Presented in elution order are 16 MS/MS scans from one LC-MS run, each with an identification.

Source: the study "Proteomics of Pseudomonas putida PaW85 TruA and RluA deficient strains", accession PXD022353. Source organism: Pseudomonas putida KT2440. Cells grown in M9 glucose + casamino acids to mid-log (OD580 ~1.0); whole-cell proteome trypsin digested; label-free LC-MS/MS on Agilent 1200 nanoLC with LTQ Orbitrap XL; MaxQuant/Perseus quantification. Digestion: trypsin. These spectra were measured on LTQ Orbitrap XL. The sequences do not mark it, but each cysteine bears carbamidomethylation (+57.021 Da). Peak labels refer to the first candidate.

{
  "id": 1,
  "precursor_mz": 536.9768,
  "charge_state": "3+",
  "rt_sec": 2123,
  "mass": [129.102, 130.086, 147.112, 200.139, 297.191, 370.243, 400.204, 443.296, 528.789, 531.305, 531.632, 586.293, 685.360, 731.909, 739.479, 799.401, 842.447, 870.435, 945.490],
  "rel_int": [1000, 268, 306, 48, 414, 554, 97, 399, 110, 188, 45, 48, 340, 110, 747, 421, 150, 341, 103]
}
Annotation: 129.10 (y1-H2O) | 130.09 (y1-NH3) | 147.11 (y1) | 200.14 (a2) | 297.19 (internal-PAK) | 370.24 (y7 2+) | 400.20 (b7 2+) | 443.30 (y4) | 586.29 (b5) | 685.36 (b6) | 731.91 (b14 2+) | 739.48 (y7) | 799.40 (b7) | 842.45 (a8) | 870.44 (b8)
Leading candidate: NLRDSVNAPAKPAKK
Confidence: fairly high
Intensity explained: 92%; Backbone bonds with an ion: 6 of 14; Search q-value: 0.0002; From protein: DNA-binding protein HU-alpha (hupA, Q88C70); Measured neutral mass: 1607.909 Da

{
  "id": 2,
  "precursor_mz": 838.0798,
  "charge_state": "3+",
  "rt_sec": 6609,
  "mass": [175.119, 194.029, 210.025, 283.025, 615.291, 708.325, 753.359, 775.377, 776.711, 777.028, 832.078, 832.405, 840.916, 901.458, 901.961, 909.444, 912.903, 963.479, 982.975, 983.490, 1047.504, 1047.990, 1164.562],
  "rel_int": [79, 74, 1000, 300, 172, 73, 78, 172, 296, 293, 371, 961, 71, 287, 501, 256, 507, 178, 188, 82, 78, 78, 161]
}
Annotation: 175.12 (y1) | 832.08 (prec-H2O 3+) | 832.41 (b7) | 840.92 (y14 2+) | 909.44 (y15 2+) | 982.98 (y16 2+) | 1047.50 (y17 2+) | 1164.56 (y19 2+)
Leading candidate: AIAYEFHDYKTQGIDRDSLNR
Confidence: fairly high
Intensity explained: 35%; Backbone bonds with an ion: 6 of 20; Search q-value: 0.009; From protein: Glutathione-dependent thiol reductase (yffB, Q88MP0); Measured neutral mass: 2511.218 Da

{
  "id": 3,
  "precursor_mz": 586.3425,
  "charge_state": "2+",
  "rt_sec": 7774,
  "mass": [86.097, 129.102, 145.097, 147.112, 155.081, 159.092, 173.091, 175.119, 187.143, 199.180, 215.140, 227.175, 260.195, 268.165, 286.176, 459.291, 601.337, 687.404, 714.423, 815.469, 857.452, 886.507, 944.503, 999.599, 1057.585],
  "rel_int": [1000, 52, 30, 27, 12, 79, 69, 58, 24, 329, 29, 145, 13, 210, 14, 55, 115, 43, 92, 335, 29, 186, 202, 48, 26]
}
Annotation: 86.10 (immonium L/I) | 145.10 (a2) | 155.08 (b2-H2O) | 173.09 (b2) | 175.12 (y1) | 187.14 (internal-TL-CO) | 215.14 (internal-TL) | 268.17 (b3-H2O) | 286.18 (b3) | 601.34 (y5) | 714.42 (y6) | 815.47 (y7) | 886.51 (y8) | 999.60 (y9)
Leading candidate: ATLATLNQALR
Confidence: high
Intensity explained: 69%; Backbone bonds with an ion: 6 of 10; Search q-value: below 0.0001; From protein: DUF4917 domain-containing protein (PP_1406, Q88N10); Measured neutral mass: 1170.670 Da

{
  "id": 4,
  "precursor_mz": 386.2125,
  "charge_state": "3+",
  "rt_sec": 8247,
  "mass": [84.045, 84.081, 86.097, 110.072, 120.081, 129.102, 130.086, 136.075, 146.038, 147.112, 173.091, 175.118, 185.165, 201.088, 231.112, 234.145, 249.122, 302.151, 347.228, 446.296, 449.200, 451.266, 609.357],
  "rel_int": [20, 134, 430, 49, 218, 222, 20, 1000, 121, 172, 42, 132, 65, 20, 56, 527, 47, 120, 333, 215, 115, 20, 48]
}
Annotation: 84.05 (immonium E-H2O) | 84.08 (immonium K-NH3) | 86.10 (immonium L/I) | 120.08 (immonium F) | 129.10 (y1-H2O) | 130.09 (y1-NH3) | 136.08 (immonium Y) | 147.11 (y1) | 173.09 (internal-TA) | 201.09 (internal-AE) | 231.11 (b2-H2O) | 234.15 (y2) | 249.12 (b2) | 302.15 (b3-H2O) | 347.23 (y3) | 446.30 (y4) | 449.20 (b4) | 609.36 (y5)
Leading candidate: FTAEVYVLSK
Confidence: high
Intensity explained: 91%; Backbone bonds with an ion: 7 of 9; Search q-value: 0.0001; Measured neutral mass: 1155.616 Da

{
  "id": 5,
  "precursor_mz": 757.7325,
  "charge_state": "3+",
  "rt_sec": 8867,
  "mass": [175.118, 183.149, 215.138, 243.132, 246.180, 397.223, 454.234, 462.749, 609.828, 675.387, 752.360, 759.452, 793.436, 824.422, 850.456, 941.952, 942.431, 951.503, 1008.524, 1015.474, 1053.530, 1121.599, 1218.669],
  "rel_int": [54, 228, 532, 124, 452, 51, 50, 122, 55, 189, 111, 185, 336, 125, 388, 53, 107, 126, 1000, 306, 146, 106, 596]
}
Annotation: 175.12 (y1) | 397.22 (y6 2+) | 454.23 (b9-H2O 2+) | 609.83 (y11 2+) | 793.44 (y6) | 850.46 (y7) | 951.50 (y8) | 1008.52 (y9) | 1053.53 (b10) | 1121.60 (y10) | 1218.67 (y11)
Leading candidate: AGTPEKLNNQPIGTGPFVFQR
Confidence: fairly high
Intensity explained: 53%; Backbone bonds with an ion: 7 of 20; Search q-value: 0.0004; From protein: Periplasmic dipeptide transport protein (dppA-IV, Q88C98); Measured neutral mass: 2270.176 Da

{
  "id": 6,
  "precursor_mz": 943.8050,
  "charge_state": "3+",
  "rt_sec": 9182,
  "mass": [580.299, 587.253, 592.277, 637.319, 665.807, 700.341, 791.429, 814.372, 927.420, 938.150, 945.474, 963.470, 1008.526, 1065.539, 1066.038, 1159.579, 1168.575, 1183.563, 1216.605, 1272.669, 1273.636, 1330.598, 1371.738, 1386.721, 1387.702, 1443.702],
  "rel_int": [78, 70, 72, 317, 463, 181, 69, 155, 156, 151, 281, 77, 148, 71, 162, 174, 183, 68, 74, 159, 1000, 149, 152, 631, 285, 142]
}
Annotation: 580.30 (y11 2+) | 587.25 (b5) | 592.28 (b11 2+) | 637.32 (y13 2+) | 665.81 (b12 2+) | 700.34 (b6) | 791.43 (y7) | 814.37 (b7) | 938.15 (prec-NH3 3+) | 945.47 (y9-H2O) | 963.47 (y9) | 1008.53 (y20 2+) | 1065.54 (y21 2+) | 1066.04 (y21 2+ 13C) | 1159.58 (y11) | 1183.56 (b11) | 1216.61 (y12) | 1273.64 (y13) | 1330.60 (b12) | 1386.72 (y14) | 1443.70 (b13)
Leading candidate: GTQYHINPTGNFIIGGPVGDCGLTGRK
Confidence: fairly high
Intensity explained: 83%; Backbone bonds with an ion: 11 of 26; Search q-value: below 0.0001; From protein: S-adenosylmethionine synthase (metK, Q88D60); Measured neutral mass: 2828.393 Da

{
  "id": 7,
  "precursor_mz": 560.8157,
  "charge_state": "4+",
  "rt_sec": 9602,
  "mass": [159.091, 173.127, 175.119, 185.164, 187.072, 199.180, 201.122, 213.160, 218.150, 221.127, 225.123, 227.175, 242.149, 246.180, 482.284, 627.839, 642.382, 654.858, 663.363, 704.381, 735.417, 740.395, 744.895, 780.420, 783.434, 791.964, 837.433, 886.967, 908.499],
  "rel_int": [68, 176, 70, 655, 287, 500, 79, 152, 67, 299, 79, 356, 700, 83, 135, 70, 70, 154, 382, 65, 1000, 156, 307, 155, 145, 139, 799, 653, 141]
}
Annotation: 185.16 (internal-LV-CO) | 199.18 (internal-LL-CO) | 201.12 (y2-NH3) | 213.16 (internal-LV) | 218.15 (y2) | 225.12 (b2-NH3) | 227.18 (internal-LL) | 242.15 (b2) | 627.84 (y11 2+) | 654.86 (y12-NH3 2+) | 663.36 (y12 2+) | 744.90 (y13 2+) | 780.42 (y14 2+) | 837.43 (y15 2+) | 886.97 (y16 2+)
Leading candidate: LQLLVNAYAHRTDEALTLAK
Confidence: fairly high
Intensity explained: 64%; Backbone bonds with an ion: 8 of 19; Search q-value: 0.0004; From protein: Chromosome partitioning protein ParA (PP_0693, Q88Q05); Measured neutral mass: 2239.234 Da

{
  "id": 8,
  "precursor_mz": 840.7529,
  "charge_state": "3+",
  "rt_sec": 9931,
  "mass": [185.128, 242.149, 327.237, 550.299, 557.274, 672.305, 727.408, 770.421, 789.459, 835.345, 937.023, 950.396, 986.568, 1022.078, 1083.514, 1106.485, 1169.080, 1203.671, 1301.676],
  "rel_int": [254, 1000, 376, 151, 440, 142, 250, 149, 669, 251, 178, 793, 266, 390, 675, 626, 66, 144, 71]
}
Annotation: 185.13 (b2) | 242.15 (b3) | 557.27 (y5) | 672.31 (y6) | 950.40 (y8) | 1083.51 (y21 2+) | 1106.49 (y10) | 1301.68 (b14)
Leading candidate: ALGLPVDHIDVGGGLGVDYDGTHSR
Confidence: fairly high
Intensity explained: 58%; Backbone bonds with an ion: 8 of 24; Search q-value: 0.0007; From protein: Biosynthetic arginine decarboxylase (speA, Q88QC7); Measured neutral mass: 2519.237 Da

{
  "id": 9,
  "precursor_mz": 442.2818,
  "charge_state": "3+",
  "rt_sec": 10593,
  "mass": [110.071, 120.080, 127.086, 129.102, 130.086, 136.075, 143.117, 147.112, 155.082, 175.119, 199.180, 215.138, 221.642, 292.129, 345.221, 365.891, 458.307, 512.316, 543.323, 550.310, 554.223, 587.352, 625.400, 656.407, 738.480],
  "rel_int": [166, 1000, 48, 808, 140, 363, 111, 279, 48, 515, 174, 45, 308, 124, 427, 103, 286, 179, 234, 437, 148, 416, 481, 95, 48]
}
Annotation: 127.09 (b2-NH3 2+) | 175.12 (y1) | 345.22 (y3) | 458.31 (y4) | 512.32 (b4) | 587.35 (y5) | 625.40 (b5) | 738.48 (b6)
Leading candidate: LRELILELAVR
Confidence: high
Intensity explained: 34%; Backbone bonds with an ion: 6 of 10; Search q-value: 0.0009; From protein: Type I restriction-modification system, S subunit (hsdS, Q88DS7); Measured neutral mass: 1323.824 Da

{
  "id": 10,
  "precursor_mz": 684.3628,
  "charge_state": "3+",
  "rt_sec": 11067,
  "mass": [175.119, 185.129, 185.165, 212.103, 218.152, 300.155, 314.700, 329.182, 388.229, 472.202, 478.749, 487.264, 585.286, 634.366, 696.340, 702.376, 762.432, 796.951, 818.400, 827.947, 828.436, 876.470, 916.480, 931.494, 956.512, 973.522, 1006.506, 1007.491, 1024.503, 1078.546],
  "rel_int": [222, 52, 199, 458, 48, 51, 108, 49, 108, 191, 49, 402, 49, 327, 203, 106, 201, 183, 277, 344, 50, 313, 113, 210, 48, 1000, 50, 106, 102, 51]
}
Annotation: 175.12 (y1) | 185.13 (internal-LA) | 212.10 (internal-PN) | 300.16 (internal-DLA) | 388.23 (y3) | 478.75 (y8-NH3 2+) | 487.26 (y8 2+) | 634.37 (y5) | 762.43 (y6) | 818.40 (b7) | 876.47 (y7) | 931.49 (b8) | 973.52 (y8) | 1078.55 (b9)
Leading candidate: FENKDLALFPNQFVNVR
Confidence: high
Intensity explained: 66%; Backbone bonds with an ion: 8 of 16; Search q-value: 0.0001; From protein: Multidrug efflux transport system-putative membrane fusion protein (mdtA, Q88GY1); Measured neutral mass: 2050.067 Da

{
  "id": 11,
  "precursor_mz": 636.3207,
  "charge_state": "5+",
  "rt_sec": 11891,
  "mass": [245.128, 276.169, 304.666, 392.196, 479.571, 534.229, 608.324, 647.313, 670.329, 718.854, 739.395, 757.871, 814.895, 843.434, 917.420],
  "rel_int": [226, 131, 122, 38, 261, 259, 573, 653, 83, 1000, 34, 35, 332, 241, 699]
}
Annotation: 245.13 (internal-PF) | 276.17 (internal-FK) | 392.20 (internal-PFF) | 479.57 (y13 3+) | 534.23 (b4) | 647.31 (b5) | 670.33 (y12 2+) | 718.85 (y13 2+) | 757.87 (b13 2+) | 814.90 (b14 2+) | 843.43 (b7) | 917.42 (y9)
Leading candidate: DRFDIPVKDADLENLPFFKPEEGSAEAK
Confidence: fairly high
Intensity explained: 84%; Backbone bonds with an ion: 8 of 27; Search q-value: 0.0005; From protein: Pyruvate dehydrogenase E1 component (aceE, Q88QZ5); Measured neutral mass: 3176.567 Da

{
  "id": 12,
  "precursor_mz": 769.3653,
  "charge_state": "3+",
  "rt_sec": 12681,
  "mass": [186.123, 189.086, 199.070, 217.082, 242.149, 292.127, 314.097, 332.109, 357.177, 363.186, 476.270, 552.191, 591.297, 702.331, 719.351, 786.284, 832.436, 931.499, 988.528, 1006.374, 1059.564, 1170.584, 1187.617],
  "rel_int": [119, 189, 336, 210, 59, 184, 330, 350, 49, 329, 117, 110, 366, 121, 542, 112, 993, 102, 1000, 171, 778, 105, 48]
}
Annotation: 189.09 (a2) | 199.07 (b2-H2O) | 217.08 (b2) | 242.15 (internal-LQ) | 292.13 (internal-GYA) | 314.10 (b3-H2O) | 332.11 (b3) | 357.18 (internal-IQD) | 363.19 (y3) | 476.27 (y4) | 552.19 (b5) | 591.30 (y5) | 702.33 (y6-NH3) | 719.35 (y6) | 786.28 (b7) | 832.44 (y7) | 931.50 (y8) | 988.53 (y9) | 1006.37 (b9) | 1059.56 (y10) | 1170.58 (y11-NH3) | 1187.62 (y11)
Leading candidate: DTDYGYAYGLQAGVIQDITDK
Confidence: high
Intensity explained: 98%; Backbone bonds with an ion: 14 of 20; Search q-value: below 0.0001; From protein: Outer membrane protein H1 (oprH, Q88NM2); Measured neutral mass: 2305.074 Da

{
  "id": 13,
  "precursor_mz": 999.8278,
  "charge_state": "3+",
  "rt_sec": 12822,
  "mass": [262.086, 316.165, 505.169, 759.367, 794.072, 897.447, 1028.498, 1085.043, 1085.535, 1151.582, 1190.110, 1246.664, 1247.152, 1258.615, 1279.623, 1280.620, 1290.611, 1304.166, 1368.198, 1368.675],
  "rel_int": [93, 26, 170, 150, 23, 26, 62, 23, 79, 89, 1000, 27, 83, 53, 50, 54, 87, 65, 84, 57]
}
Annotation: 262.09 (b2) | 505.17 (b4) | 759.37 (y9) | 897.45 (y18 2+) | 1028.50 (y20 2+) | 1085.04 (y21 2+) | 1190.11 (y23 2+) | 1246.66 (y24 2+) | 1304.17 (y25 2+) | 1368.20 (y26 2+) | 1368.68 (y14-NH3)
Leading candidate: TCQDLPIIFDVTHALQNRDPSGAASGGR as its M+1 isotope
Confidence: fairly high
Intensity explained: 76%; Backbone bonds with an ion: 8 of 27; Measured neutral mass: 2996.462 Da (M+1 peak)

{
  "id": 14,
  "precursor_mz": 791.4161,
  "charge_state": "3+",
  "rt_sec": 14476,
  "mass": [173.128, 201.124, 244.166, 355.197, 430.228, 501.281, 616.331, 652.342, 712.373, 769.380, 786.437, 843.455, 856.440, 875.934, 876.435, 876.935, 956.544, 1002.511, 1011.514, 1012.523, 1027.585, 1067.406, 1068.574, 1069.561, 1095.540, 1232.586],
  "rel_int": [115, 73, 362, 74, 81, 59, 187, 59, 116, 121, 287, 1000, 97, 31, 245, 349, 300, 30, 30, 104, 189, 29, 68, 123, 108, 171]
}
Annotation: 173.13 (a2) | 201.12 (b2) | 244.17 (y2) | 355.20 (y3-H2O) | 430.23 (y4) | 616.33 (y6) | 786.44 (y8) | 843.46 (y9) | 856.44 (b8) | 956.54 (y10) | 1027.59 (y11) | 1232.59 (b12)
Leading candidate: SLEGLENIGFDGLAIGGLSVGEPK
Confidence: fairly high
Intensity explained: 67%; Backbone bonds with an ion: 10 of 23; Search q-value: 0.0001; From protein: Queuine tRNA-ribosyltransferase (tgt, Q88PL7); Measured neutral mass: 2371.226 Da

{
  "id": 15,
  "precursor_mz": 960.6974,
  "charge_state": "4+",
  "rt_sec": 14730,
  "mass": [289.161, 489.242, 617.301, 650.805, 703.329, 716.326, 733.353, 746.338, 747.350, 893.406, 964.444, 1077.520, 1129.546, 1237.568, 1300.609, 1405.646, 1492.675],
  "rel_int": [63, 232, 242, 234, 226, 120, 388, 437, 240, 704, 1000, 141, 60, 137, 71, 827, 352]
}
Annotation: 289.16 (y2) | 489.24 (y4) | 617.30 (y5) | 703.33 (y12 2+) | 716.33 (b6-NH3) | 733.35 (b6) | 746.34 (y6) | 893.41 (y7) | 964.44 (y8) | 1077.52 (y9) | 1129.55 (b10) | 1237.57 (y10) | 1300.61 (b12) | 1405.65 (y12) | 1492.68 (y13)
Leading candidate: QIAEQYPDLANGIEVTDDVFESPACIAFEQAENR
Confidence: fairly high
Intensity explained: 91%; Backbone bonds with an ion: 13 of 33; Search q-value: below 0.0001; From protein: Ornithine carbamoyltransferase, catabolic (arcB, Q88P53); Measured neutral mass: 3838.760 Da

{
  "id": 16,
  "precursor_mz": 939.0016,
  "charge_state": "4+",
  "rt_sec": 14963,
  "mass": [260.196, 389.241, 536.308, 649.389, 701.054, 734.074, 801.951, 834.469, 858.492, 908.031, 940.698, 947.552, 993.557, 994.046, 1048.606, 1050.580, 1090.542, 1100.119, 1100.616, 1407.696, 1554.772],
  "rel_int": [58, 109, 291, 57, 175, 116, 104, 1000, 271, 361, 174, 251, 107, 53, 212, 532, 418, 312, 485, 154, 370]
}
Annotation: 260.20 (y2) | 389.24 (y3) | 536.31 (y4) | 649.39 (y5) | 801.95 (b15 2+) | 834.47 (y7) | 858.49 (b16 2+) | 908.03 (b17 2+) | 947.55 (y8) | 993.56 (b19 2+) | 1048.61 (y9) | 1050.58 (b20 2+) | 1100.12 (b21 2+) | 1100.62 (b21 2+ 13C) | 1407.70 (y12) | 1554.77 (y13)
Leading candidate: IKINEGTVAAIQHINIVGNNVFDDETLGQLFELK
Confidence: fairly high
Intensity explained: 83%; Backbone bonds with an ion: 14 of 33; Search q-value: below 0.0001; From protein: Outer membrane protein assembly factor BamA (bamA, Q88HI4); Measured neutral mass: 3751.977 Da